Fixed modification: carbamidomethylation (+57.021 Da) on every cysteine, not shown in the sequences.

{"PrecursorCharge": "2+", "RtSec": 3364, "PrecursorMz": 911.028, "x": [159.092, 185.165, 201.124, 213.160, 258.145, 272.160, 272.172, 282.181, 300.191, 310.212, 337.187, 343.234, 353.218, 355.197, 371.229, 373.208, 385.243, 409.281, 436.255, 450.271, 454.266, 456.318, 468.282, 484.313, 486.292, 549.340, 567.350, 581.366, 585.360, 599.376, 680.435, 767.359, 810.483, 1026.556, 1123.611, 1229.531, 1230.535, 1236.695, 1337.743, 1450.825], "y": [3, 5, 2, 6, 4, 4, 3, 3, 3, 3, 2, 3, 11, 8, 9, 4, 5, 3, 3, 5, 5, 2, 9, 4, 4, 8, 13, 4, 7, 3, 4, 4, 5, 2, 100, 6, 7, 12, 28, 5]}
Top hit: LVSAITLPDTPINTLPR 99%
Calculated monoisotopic mass: 1820.0407 Da; Backbone bonds with an ion: 9 of 16; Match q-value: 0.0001; Source protein: Exopolysaccharide export protein (epsB, P72877); Protein positions: 438-454; Taxon: Synechocystis sp.; Measured neutral mass: 1820.041 Da; Residues whose order the peaks leave open: L1-V2, D9-T10, P11-L15, P16-R17
Marked peaks:
ion	m/z
y2	272.172
y7	810.483
y9	1026.556
y10	1123.611
y11	1236.695
y12	1337.743
y13	1450.825
b2	213.160
b3	300.191
b4	371.229
b5	484.313
b6	585.360
b3-H2O	282.181
b4-H2O	353.218
b6-H2O	567.350
b7-H2O	680.435
a2	185.165
a4	343.234
a5	456.318
int(VSA)	258.145
int(SAI)	272.160
int(SAIT)	373.208

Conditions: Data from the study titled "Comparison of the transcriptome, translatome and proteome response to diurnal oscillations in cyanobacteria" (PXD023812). Material from Synechocystis sp. PCC 6803 substr. GT-I was analysed. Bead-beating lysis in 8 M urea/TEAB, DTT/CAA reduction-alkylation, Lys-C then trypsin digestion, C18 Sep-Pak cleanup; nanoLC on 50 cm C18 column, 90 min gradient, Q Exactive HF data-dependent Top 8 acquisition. The sample: strain: PCC 6803 substrain GT-I; material: cells; medium: BG-11; setting: turbidostat photobioreactor, artificial day-night light regime, 7% CO2. Proteins were subjected to digestion with trypsin. Instrument: Q Exactive HF (fragmentation by HCD).